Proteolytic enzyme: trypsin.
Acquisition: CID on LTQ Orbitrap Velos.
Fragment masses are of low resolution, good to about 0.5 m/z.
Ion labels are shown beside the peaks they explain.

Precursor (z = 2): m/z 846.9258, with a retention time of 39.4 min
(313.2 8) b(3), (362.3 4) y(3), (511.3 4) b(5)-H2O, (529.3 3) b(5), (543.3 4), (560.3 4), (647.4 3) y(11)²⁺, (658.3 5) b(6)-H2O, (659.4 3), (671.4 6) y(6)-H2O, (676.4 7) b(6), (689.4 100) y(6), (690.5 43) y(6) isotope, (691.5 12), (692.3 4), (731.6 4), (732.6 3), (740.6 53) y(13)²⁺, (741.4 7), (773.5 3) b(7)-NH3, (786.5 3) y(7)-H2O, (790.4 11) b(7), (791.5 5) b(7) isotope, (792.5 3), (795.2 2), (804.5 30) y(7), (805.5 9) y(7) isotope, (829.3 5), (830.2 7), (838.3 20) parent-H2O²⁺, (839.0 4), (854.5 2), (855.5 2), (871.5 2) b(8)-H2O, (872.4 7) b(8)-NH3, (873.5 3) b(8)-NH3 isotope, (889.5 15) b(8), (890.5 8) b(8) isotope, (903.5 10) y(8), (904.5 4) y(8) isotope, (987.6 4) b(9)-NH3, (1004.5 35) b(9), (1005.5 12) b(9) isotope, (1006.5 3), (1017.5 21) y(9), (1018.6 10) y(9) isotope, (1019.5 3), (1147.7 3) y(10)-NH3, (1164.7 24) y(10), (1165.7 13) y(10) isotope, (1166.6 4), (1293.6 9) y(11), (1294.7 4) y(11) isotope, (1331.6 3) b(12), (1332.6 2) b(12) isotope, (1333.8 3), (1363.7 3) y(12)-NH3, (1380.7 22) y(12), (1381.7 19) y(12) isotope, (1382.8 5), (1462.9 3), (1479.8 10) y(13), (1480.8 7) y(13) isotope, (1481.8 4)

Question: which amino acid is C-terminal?
K (lysine).

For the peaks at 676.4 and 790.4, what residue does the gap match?
For a gap of 114.0, the match is asparagine (N), with residue mass 114.0.

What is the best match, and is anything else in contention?
#1 NVVSEFNVDPTESKK | 99%